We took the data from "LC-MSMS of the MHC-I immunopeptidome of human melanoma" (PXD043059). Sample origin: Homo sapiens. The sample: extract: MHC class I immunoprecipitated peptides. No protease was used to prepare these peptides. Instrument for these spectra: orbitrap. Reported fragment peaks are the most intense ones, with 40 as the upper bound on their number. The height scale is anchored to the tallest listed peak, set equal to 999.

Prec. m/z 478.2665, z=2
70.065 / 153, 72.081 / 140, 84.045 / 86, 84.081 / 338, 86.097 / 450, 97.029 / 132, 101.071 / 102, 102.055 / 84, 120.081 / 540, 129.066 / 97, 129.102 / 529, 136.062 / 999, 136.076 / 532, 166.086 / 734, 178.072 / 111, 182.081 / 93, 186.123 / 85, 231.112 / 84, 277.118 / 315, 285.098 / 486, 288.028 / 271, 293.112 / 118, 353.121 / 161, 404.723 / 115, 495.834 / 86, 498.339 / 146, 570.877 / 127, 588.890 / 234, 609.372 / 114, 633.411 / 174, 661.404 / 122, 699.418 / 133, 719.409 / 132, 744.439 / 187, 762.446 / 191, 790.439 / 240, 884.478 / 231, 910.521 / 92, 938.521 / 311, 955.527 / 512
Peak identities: y1 +F (166.09) | y7 (884.48) | b2 +AG (129.07) | b5 +KKI (498.34) | b6 +Y (661.40) | b7 +E (790.44) | y2-H2O (277.12) | a2 (101.07) | a6 (633.41) | a7 (762.45) | parent (955.53) | imm. E-H2O (84.05) | imm. K-NH3 (84.08) | imm. L/I (86.10) | imm. E (102.06) | imm. F (120.08) | imm. Y (136.08)
Top candidate: AGKKIYEF
Confidence: confident
Other possibilities: none
Modifications: none | Monoisotopic mass: 954.5175 Da | Precursor mass error: +1.0 ppm | Share of listed intensity explained: 50% | Protein match: Unconventional myosin-Ib (MYO1B, O43795) | Stretches of unproven order: K3-I5